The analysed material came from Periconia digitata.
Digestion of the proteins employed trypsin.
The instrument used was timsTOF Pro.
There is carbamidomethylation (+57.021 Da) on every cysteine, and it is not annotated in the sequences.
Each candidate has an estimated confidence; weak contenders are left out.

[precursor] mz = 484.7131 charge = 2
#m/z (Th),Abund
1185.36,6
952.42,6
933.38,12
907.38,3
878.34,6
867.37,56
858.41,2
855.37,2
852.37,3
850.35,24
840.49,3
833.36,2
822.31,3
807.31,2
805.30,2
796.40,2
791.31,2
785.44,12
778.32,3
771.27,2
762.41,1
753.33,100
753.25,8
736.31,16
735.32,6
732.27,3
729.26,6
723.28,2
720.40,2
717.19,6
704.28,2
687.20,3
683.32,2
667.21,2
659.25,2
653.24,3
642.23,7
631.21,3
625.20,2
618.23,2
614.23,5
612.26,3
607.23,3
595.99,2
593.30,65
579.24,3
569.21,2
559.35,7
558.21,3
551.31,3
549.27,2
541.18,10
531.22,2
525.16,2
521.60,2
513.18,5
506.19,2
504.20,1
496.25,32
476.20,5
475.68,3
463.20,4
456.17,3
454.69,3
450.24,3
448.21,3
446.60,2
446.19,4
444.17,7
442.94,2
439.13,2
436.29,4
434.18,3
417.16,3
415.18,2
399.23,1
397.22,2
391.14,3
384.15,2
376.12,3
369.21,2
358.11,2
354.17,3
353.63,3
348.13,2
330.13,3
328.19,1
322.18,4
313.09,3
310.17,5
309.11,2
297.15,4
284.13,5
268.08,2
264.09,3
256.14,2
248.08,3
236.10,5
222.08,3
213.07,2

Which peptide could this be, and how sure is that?
- TNCPWYK (secure, 99%)

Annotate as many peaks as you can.
ion	m/z
y2	310.17
y3	496.25
y4	593.30
y5	753.33
y6	867.37
b3	376.12
b5	659.25
b6	822.31
y5-NH3	736.31
y6-NH3	850.35
b3-H2O	358.11
b5-NH3	642.23
a3	348.13
precursor-NH3²⁺	476.20
int. CPW	444.17
int. NCPW	558.21
int. CPWY	607.23

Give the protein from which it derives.
Elongation factor 1-alpha (PDIGIT_LOCUS6893, A0A9W4XJF6), residues 204 to 210; it is shared, with other genes numbering 1.

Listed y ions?
y2, y3, y4, y5 and y6.

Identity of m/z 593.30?
You are looking at y4 at m/z 593.30, which corresponds to the last 4 residues (PWYK), charge 1+.

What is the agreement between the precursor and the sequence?
Since the calculated m/z is 484.7184, the error works out to -10.9 ppm.